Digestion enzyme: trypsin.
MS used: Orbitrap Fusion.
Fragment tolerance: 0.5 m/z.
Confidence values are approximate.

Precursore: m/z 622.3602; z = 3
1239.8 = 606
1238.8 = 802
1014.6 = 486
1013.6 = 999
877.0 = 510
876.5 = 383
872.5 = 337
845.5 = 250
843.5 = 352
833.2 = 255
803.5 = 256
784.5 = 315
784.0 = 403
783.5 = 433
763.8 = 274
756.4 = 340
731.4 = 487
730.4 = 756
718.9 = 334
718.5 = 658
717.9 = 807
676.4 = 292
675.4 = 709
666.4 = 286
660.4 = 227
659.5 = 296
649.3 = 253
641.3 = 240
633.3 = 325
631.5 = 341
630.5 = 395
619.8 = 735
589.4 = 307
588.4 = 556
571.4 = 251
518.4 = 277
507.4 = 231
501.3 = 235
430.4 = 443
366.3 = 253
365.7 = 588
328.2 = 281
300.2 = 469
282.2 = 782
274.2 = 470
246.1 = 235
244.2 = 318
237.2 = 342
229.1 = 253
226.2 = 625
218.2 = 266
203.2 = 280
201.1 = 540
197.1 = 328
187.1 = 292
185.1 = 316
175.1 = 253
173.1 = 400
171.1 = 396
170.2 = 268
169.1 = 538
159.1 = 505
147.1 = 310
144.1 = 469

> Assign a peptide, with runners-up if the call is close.
LSVMPVPKPIWDEILK (99%)

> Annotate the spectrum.
147.1 → y1
159.1 → imm. W
173.1 → a2
187.1 → y3++
201.1 → b2
300.2 → b3
507.4 → y8++
571.4 → y9++
619.8 → y10++
717.9 → y12++
783.5 → y13++
803.5 → y6
833.2 → y14++
876.5 → y15++
1013.6 → y8
1014.6 → y8 M+1
1238.8 → y10
1239.8 → y10 M+1

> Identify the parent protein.
EVE domain-containing protein (Nmar_1486, A9A4S8), residues 120 to 135.

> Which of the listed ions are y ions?
y1, y3, y6, y8, y9, y10, y12, y13, y14 and y15.

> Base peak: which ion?
At m/z 1013.6: y8, corresponding to the last 8 residues (PIWDEILK), charge 1+.